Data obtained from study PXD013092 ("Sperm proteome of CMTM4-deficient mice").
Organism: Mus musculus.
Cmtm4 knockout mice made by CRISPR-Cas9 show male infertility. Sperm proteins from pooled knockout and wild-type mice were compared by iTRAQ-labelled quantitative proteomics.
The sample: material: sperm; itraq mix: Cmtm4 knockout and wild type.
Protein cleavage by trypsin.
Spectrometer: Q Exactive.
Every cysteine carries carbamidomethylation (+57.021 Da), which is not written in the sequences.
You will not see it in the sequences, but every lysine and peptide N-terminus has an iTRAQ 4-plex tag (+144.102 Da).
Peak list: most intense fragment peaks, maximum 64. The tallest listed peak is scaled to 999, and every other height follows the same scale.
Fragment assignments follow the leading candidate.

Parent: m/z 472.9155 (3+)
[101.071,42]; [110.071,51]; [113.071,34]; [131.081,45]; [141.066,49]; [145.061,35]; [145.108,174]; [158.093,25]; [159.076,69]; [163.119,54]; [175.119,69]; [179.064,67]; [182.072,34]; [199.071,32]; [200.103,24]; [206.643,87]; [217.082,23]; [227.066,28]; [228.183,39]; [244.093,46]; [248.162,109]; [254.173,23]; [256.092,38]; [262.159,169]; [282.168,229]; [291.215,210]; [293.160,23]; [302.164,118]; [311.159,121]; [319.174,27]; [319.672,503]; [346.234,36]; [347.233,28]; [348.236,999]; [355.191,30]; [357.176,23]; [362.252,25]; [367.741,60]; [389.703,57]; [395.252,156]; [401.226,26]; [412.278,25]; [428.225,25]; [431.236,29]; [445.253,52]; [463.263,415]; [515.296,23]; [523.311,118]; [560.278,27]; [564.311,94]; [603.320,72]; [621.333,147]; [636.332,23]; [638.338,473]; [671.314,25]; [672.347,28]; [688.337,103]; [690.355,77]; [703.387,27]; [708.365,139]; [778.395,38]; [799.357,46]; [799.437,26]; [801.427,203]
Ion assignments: 291.215 (y1 +K), 348.236 (y2 +G), 463.263 (y3 +D), 564.311 (y4 +T), 621.333 (y5 +G), 708.365 (y6 +S), 282.168 (b1 +H), 395.252 (b2 +L), 523.311 (b3 +Q), 262.159 (b3^2), 638.338 (b4 +D), 319.672 (b4^2), 355.191 (b5^2 +A), 445.253 (y3-18), 603.320 (y5-18), 302.164 (y5-18^2), 690.355 (y6-18), 311.159 (b4-17^2), 778.395 (b6-18), 389.703 (b6-18^2), 254.173 (a1), 131.081 (internal AS-28), 141.066 (internal AS-18), 145.061 (internal SG), 159.076 (internal AS), 199.071 (internal TD-18), 217.082 (internal TD), 244.093 (internal QD), 357.176 (internal LQD), 101.071 (immonium Q), 110.071 (immonium H), 145.108 (whole tag)
Top hit: HLQDASGTDGK
Match probability: 99%
Other candidates: none close
PTMs: only the fixed ones; Calculated monoisotopic mass: 1415.7248 Da; Matched intensity: 77%; Cleavages seen: 10 of 10; Source protein: Protein GPR108 (Gpr108, Q91WD0); Protein positions: 449-459; Species: Mus musculus; Order taken from the database: none